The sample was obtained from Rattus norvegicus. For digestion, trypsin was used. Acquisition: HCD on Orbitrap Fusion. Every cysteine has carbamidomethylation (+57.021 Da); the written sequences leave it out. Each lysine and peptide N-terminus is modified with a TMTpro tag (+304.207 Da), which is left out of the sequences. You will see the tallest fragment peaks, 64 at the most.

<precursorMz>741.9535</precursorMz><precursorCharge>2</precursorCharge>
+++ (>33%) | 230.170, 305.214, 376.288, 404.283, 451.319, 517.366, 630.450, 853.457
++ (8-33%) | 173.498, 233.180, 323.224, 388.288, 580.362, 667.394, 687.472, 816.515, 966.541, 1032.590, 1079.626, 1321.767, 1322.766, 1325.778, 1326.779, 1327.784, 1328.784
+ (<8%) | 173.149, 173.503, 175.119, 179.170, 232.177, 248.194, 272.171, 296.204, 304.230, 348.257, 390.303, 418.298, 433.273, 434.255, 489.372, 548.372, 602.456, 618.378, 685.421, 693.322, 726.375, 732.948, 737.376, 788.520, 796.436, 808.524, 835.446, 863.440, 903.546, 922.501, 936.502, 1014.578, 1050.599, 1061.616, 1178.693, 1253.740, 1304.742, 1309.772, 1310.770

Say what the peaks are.
451.319 y1, 580.362 y2, 667.394 y3, 796.436 y4, 853.457 y5, 966.541 y6, 1079.626 y7, 404.283 b1, 517.366 b2, 630.450 b3, 687.472 b4, 816.515 b5, 903.546 b6, 1032.590 b7, 835.446 y5-H2O, 1061.616 y7-H2O, 1014.578 b7-H2O, 376.288 a1, 489.372 a2, 602.456 a3, 788.520 a5, 732.948 precursor-H2O 2+, 305.214 tag ion

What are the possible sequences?
VLIGESEK
Chance of being right: 99%
Alternative assignments: -

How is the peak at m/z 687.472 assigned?
You are looking at b4 at m/z 687.472, which corresponds to the first 4 residues (VLIG), charge 1+.

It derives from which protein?
Double-stranded RNA-specific adenosine deaminase (Adar, P55266), residues 737 to 744.